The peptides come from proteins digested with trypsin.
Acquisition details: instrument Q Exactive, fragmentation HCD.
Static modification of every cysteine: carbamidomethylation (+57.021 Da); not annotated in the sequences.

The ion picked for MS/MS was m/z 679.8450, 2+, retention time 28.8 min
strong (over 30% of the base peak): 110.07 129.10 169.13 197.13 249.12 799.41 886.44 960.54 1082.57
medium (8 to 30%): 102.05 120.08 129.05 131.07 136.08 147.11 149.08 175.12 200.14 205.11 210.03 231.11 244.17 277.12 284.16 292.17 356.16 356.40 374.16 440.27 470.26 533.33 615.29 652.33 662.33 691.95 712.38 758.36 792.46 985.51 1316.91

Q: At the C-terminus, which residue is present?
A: Lysine (K).

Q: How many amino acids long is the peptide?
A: 12 residues.

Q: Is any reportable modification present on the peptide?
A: Modifications to report: none.

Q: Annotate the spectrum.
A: 102.05 = a1; 110.07 = H immonium; 120.08 = F immonium; 129.10 = y1-H2O; 147.11 = y1; 169.13 = int(PV-CO); 197.13 = int(PV); 249.12 = a2; 277.12 = b2; 284.16 = int(PVS); 356.16 = b3-H2O; 374.16 = b3; 440.27 = y3; 712.38 = y6; 799.41 = y7; 886.44 = y8; 985.51 = y9; 1082.57 = y10

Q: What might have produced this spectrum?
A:
* EFPVSSGSQHRK, 99%